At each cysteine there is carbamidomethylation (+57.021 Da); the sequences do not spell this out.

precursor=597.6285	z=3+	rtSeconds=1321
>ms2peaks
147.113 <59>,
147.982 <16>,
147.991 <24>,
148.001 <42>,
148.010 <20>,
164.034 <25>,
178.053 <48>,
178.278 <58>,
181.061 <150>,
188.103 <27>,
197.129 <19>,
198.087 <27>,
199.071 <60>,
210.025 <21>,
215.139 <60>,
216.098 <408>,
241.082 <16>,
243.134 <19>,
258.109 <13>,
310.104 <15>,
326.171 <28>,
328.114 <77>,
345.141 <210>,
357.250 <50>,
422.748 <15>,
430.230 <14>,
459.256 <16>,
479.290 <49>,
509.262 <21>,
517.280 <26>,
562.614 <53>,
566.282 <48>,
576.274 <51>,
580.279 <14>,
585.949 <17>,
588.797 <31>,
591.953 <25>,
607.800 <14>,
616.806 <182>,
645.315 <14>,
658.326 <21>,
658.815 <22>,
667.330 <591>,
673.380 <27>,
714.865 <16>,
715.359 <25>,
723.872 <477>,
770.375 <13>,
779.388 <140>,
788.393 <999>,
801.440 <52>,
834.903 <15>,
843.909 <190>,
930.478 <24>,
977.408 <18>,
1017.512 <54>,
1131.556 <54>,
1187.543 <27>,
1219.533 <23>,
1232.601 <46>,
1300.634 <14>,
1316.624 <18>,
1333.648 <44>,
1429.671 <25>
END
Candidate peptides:
#1 SQEITTNSEQRCPLK [99%]
Mods: only the fixed ones | Molecular formula: C72H123N23O28S | Monoisotopic mass: 1789.8629 Da | Intensity explained: 83% | Backbone bonds with an ion: 12 of 14 | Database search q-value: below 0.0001 | Order taken from the database: S1-Q2, P13-L14
Fragment assignments: 147.113 y1, 188.103 a2, 197.129 int(IT-H2O), 198.087 b2-H2O, 199.071 b2-NH3, 215.139 int(IT), 216.098 b2, 243.134 int(EI), 258.109 int(QE), 328.114 b3-NH3, 345.141 b3, 357.250 y3, 430.230 int(ITTN), 509.262 y8 2+, 517.280 y4, 566.282 y9 2+, 591.953 precursor-NH3 3+, 607.800 y10-H2O 2+, 616.806 y10 2+, 658.326 y11-H2O 2+, 658.815 y11-NH3 2+, 667.330 y11 2+, 673.380 y5, 714.865 y12-H2O 2+, 715.359 y12-NH3 2+, 723.872 y12 2+, 779.388 y13-H2O 2+, 788.393 y13 2+, 801.440 y6, 843.909 y14-NH3 2+, 930.478 y7, 1017.512 y8, 1131.556 y9, 1232.601 y10, 1316.624 y11-NH3, 1333.648 y11

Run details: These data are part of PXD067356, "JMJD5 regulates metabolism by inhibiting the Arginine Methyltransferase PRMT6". The study covers Homo sapiens and Mus musculus. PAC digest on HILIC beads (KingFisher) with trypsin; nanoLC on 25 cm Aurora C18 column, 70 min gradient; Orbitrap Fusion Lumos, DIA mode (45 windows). Recorded for this sample: genotype: JMJD5 catalytically dead mutant. Digest: trypsin. Which instrument and fragmentation? Orbitrap Fusion Lumos and HCD.